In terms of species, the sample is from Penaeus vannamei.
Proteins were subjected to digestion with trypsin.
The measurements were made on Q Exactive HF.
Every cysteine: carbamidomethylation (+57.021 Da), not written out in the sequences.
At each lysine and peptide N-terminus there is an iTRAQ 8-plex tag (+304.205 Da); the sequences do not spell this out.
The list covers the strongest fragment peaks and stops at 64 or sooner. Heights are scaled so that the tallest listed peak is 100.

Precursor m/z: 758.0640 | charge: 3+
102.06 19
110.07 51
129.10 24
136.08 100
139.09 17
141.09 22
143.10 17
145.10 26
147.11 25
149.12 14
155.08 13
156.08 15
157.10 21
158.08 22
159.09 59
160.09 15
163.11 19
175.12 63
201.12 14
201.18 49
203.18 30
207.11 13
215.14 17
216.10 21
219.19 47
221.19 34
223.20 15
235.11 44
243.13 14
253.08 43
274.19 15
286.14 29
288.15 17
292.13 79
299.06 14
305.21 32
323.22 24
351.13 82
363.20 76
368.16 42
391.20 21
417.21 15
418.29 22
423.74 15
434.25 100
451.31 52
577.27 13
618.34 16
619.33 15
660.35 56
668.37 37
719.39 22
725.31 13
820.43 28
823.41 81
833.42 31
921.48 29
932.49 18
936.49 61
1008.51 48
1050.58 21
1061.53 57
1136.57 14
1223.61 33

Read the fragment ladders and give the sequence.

Precursor (3+) at m/z 758.0640: neutral mass 2271.170 Da.

Series: y; read from: C-terminus; start: water plus a proton (19.018):
y1 175.12: +156.10 = R
y2 274.19: +99.07 = V
y? 618.34: +344.15 = a gap, not read here
y? 719.39: +101.05 = T
y? 820.43: +101.04 = T
y? 921.48: +101.05 = T
y? 1008.51: +87.03 = S
y? 1136.57: +128.06 = Q
y? 1223.61: +87.04 = S
From the last y ion to the whole peptide (MH+): 1048.57 = a gap, not read here

b ladder, starting at 1.007 for a proton, read from the N-terminus:
b1 434.25: +433.24 = E with the terminal +304.21
b3 660.35: +226.10 = a gap (could be E + P, in either order)
b4 823.41: +163.06 = Y
b5 936.49: +113.08 = L/I

b 936.49 plus y 1223.61 differs from the neutral mass plus two protons by 113.08 = L/I

The steps fix E[226.10]YLLSQSTTT[344.15]VR, where a mass stands for residues that they leave open. L = Leu or Ile.

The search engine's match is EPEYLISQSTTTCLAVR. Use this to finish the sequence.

226.10: PE, 226.095 by calculation
344.15: C(cam)LA, 344.152 by calculation
Its calculated mass is 2271.172 Da, and the precursor gives 2271.170.

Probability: 0.99
Interpreted peaks:
102.06: imm. E
136.08: imm. Y
175.12: y1+
274.19: y2+
434.25: b1+
618.34: y5+
660.35: b3+
719.39: y6+
820.43: y7+
823.41: b4+
921.48: y8+
936.49: b5+
1008.51: y9+
1136.57: y10+
1223.61: y11+